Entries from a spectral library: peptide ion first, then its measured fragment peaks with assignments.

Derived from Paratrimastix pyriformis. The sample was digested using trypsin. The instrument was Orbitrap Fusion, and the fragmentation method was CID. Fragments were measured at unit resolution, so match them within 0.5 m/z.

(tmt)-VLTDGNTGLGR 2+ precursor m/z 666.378
[658.42,999] = b4
[674.45,765] = y7
[657.38,454] = parent-H2O++
[1003.74,433] = y10
[329.32,237] = b1
[890.51,216] = y9
[230.25,195]
[1176.74,186]
[871.50,178]
[644.32,174]
[460.27,173]
[1175.72,168]
[461.27,146]
[872.55,145]
[442.39,143] = b2
[1157.77,134] = b10
[1174.73,125]
[301.35,100] = a1
[789.53,96] = y8
[1102.71,90]
[1177.84,80]
[485.38,80] = y5-H2O
[987.60,79] = b8
[1173.69,79]
[1100.75,72] = b9
[870.51,70]
[462.32,62]
[543.38,58] = b3
[645.37,56]
[829.31,53]
[635.51,52]
[930.51,44] = b7
[632.82,42]
[456.84,40]
[648.77,38]
[630.39,37] = a4
[1156.82,36]
[471.44,35]
[974.61,35]
[626.88,34]
Confidence: confident, 99%

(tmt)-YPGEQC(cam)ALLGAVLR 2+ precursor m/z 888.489
[1384.98,999]
[1383.85,377] = y13
[393.30,324] = b1
[692.43,174] = y13++
[365.28,148] = a1
[879.98,122]
[693.09,119]
[1101.72,88]
[1619.00,81]
[1622.01,72]
[1547.98,66]
[628.39,62] = y6
[394.32,60] = b1 iso1
[1620.00,59]
[676.31,58] = b4
[1603.08,51]
[1621.02,49]
[515.33,49] = y5
[518.39,48]
[543.34,47]
[1386.86,46]
[1148.65,43] = b8
[1622.98,43]
[575.11,43]
[856.74,41]
[1291.81,41]
[1149.65,41]
[1100.73,40] = y10
[437.56,38]
[742.36,37]
[677.42,37]
[1290.75,34] = a10
[877.47,32]
[1367.76,32]
[812.47,31] = y8
[973.48,30]
[804.51,30] = b5
[1234.72,30]
[486.20,30]
[741.33,29] = y7
Confidence: confident, 99%

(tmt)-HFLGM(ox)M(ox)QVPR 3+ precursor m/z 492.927
[480.15,999]
[471.64,336]
[416.27,118] = b5++
[460.90,105]
[486.99,105] = parent-H2O+++
[272.25,93] = y2
[483.72,84]
[484.35,79]
[481.22,70]
[514.06,69]
[459.81,65]
[470.99,63]
[472.45,60]
[553.85,59]
[477.10,56]
[603.37,54]
[627.34,54] = b3
[425.78,50]
[482.17,47]
[367.43,46]
[684.37,46] = b4
[646.26,44] = y5
[466.06,43]
[476.24,42]
[342.72,42]
[450.44,41]
[397.26,40]
[371.28,39] = y3
[457.02,37]
[300.38,36]
[323.95,35]
[376.32,34]
[475.12,34]
[408.95,28]
[347.64,27]
[604.59,27]
[458.00,26]
[539.82,26]
[474.33,26]
[431.27,26]
Confidence: confident, 99%